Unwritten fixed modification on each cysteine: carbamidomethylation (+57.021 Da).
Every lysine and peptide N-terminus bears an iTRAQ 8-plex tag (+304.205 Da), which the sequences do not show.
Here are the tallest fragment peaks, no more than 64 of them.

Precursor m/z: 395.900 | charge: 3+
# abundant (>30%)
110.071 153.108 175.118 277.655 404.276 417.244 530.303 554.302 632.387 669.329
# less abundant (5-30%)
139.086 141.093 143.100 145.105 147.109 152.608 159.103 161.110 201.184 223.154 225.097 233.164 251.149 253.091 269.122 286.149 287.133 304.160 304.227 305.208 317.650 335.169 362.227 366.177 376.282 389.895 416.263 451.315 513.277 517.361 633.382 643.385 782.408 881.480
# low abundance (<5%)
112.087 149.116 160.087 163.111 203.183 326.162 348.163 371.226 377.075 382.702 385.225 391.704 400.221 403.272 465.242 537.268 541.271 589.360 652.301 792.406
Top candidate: VIDHIER, 99%
Formula: C45[13C]7H88N15[15N]O15
Monoisotopic mass: 1184.6820 Da
Bond coverage: 6 of 6
Precursor neutral mass: 1184.678 Da
Interpreted peaks:
110.071: imm. H
112.087: imm. R-NH3
175.118: y1
223.154: internal-HI-CO
225.097: internal-DH-CO
251.149: internal-HI
253.091: internal-DH
277.655: y4^2
286.149: y2-H2O
287.133: y2-NH3
304.160: y2
305.208: tag ion
326.162: y5-H2O^2
335.169: y5^2
366.177: internal-IDH
376.282: a1
382.702: y6-H2O^2
385.225: b4^2
389.895: precursor-H2O^3
391.704: y6^2
400.221: y3-NH3
404.276: b1
417.244: y3
517.361: b2
537.268: y4-NH3
554.302: y4
632.387: b3
633.382: b3 isotope
652.301: y5-NH3
669.329: y5
782.408: y6

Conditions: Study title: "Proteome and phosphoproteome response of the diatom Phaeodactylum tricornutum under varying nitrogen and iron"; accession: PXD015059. The analysed material came from Phaeodactylum tricornutum. Data were collected on LTQ Orbitrap Velos.